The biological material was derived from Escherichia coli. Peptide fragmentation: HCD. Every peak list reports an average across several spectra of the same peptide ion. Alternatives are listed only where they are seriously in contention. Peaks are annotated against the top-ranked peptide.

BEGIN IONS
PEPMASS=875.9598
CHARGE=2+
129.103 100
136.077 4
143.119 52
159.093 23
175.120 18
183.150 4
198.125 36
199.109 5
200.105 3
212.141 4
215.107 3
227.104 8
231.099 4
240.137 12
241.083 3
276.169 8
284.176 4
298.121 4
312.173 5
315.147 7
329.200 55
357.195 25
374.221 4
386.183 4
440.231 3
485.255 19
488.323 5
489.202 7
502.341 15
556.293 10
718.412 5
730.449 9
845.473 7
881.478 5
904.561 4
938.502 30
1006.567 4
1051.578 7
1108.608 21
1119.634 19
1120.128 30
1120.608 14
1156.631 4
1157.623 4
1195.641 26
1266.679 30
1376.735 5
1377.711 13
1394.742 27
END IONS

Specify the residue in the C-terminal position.
R, that is, arginine.

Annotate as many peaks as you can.
y1+ at 175.120; y2+ at 276.169; y4+ at 502.341; y6+ at 718.412; y7+ at 881.478; y8+ at 938.502; y9+ at 1051.578; y10+ at 1108.608; y11+ at 1195.641; y12+ at 1266.679; y13+ at 1394.742; b2+ at 357.195; b3+ at 485.255; b4+ at 556.293; y13-H2O+ at 1376.735; y13-NH3+ at 1377.711; a1+ at 143.119; a2+ at 329.200; int. QA at 200.105; int. WQ at 315.147; int. WQA at 386.183; imm. Y at 136.077; imm. W at 159.093

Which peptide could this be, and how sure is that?
[Carbamidomethyl]-LWQASGLGYTDLITR
Reliability: 99%
Close rivals: none

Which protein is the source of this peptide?
D-alanine--D-alanine ligase A (ddlA, P0A6J8), residues 331 to 345.